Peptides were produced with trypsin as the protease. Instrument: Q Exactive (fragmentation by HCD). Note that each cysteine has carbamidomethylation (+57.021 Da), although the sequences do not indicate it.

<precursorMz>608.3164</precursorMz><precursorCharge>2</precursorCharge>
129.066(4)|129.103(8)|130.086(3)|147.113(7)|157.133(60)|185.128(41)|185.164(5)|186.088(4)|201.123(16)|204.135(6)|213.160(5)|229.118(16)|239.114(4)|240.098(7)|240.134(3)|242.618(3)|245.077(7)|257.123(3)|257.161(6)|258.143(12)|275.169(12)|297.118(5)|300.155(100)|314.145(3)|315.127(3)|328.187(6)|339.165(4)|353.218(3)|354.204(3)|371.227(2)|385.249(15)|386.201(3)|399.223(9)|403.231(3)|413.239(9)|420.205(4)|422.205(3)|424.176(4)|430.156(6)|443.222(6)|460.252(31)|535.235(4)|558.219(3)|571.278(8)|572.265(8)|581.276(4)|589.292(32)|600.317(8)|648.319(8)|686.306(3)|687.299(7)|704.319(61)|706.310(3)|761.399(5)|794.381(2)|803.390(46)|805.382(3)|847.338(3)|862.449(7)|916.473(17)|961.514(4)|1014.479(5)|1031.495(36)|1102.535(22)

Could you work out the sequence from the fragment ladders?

The precursor sits at m/z 608.3164 with charge 2+, so the neutral mass is 1214.618 Da.

From the C-terminus, the y series, with water plus one proton (19.018) as its origin:
y1 147.113: +128.095 = K
y2 275.169: +128.056 = Q
y3 403.231: +128.062 = Q
y4 460.252: +57.021 = G
y5 589.292: +129.040 = E
y6 704.319: +115.027 = D
y7 803.390: +99.071 = V
y8 916.473: +113.083 = L/I
y9 1031.495: +115.022 = D
y10 1102.535: +71.040 = A
MH+ minus the last y ion: 113.09 = L/I

b series, N-terminal end first, starting from the mass of a proton (1.007):
b2 185.128: +184.121 = possibly A + L/I (order not shown)
b3 300.155: +115.027 = D
b4 413.239: +113.084 = L/I

The sequence assigned to this spectrum is IADLVDEGQQK, and its computed mass is 1214.614 Da. Caveat: nothing in these steps tells L from I.

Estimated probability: 99%
Labelled peaks: b3 (300.16); y6 (704.32); a2 (157.13); y7 (803.39); b2 (185.13); y9 (1031.50); y5 (589.29); y4 (460.25); y10 (1102.54); y8 (916.47); int DL (229.12); int DL-CO (201.12); y2-NH3 (258.14); y2 (275.17); int ADLV (399.22); b4 (413.24); y5-H2O (571.28); y1-H2O (129.10); y5-NH3 (572.27); y6-NH3 (687.30); int DE (245.08); y1 (147.11); int DLV (328.19); y2-H2O (257.16); y4-NH3 (443.22); int DEGQ (430.16); int EGQ-H2O (297.12); y9-NH3 (1014.48); int LV-CO (185.16); int LV (213.16); int GQ (186.09); y1-NH3 (130.09); y3-NH3 (386.20); int QQ (257.12); int GQQ (314.15); y6-H2O (686.31); y3 (403.23); int EGQ (315.13)